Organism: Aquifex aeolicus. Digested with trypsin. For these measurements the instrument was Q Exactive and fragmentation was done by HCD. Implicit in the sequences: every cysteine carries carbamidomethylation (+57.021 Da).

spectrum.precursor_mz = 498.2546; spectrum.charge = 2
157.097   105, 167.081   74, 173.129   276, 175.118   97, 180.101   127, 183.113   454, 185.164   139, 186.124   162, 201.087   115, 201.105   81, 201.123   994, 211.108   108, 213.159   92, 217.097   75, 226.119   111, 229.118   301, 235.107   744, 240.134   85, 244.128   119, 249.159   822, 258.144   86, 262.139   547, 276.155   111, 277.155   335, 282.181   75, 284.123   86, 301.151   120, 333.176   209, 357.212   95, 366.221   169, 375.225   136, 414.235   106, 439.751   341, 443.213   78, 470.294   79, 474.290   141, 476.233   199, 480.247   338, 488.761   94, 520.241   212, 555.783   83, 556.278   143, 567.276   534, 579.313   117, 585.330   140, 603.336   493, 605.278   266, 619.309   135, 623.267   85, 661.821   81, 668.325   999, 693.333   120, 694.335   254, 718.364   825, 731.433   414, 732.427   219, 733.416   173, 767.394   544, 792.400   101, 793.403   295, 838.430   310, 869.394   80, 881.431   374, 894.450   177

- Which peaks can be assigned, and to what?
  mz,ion
262.139,y2 +DK
333.176,y3 +A
480.247,y4 +F
567.276,y5 +S
668.325,y6 +T
767.394,y7 +V
229.118,b2 +EV
244.128,y2-H2O
211.108,b2-H2O
201.123,a2

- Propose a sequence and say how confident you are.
  EVVTSFADK [high, 99%]

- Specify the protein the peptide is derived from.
  Chromosome partition protein Smc (smc, O66878), residues 1120 to 1128.